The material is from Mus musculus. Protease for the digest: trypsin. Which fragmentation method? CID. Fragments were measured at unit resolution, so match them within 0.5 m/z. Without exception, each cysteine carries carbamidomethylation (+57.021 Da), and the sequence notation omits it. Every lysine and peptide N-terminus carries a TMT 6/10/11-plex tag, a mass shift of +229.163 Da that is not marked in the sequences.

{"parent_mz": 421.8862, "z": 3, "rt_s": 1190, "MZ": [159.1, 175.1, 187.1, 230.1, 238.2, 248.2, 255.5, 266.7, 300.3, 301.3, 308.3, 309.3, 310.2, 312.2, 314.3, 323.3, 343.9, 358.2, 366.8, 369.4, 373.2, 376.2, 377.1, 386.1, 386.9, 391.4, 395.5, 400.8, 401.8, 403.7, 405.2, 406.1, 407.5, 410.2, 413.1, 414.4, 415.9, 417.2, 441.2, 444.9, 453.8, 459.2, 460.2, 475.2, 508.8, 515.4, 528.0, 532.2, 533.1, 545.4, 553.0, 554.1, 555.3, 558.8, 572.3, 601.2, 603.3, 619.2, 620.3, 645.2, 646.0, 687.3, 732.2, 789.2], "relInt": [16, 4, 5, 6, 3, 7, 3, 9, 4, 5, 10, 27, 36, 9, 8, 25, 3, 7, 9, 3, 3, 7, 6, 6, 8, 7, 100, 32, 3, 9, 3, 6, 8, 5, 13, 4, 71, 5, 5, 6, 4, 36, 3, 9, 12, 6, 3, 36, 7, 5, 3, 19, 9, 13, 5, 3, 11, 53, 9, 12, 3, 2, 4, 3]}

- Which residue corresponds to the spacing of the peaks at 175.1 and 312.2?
  The distance between the peaks is 137.1, which fits the residue mass of histidine (H), 137.1.

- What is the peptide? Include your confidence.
  QTWSGYHR (prob. 0.99)

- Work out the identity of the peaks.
  imm(W) (159.1), y1 (175.1), y4(2+) (266.7), y5(2+) (310.2), y2 (312.2), b3(2+) (323.3), b1 (358.2), b4(2+) (366.8), b5(2+) (395.5), parent-H2O(3+) (415.9), b2-H2O (441.2), y7(2+) (453.8), b2 (459.2), b2 M+1 (460.2), y3 (475.2), y4 (532.2), y4 M+1 (533.1), b7(2+) (545.4), y5 (619.2), y5 M+1 (620.3), b3 (645.2), b3 M+1 (646.0)

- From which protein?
  Ubiquitin carboxyl-terminal hydrolase 11 (Usp11, Q99K46), residues 316 to 323.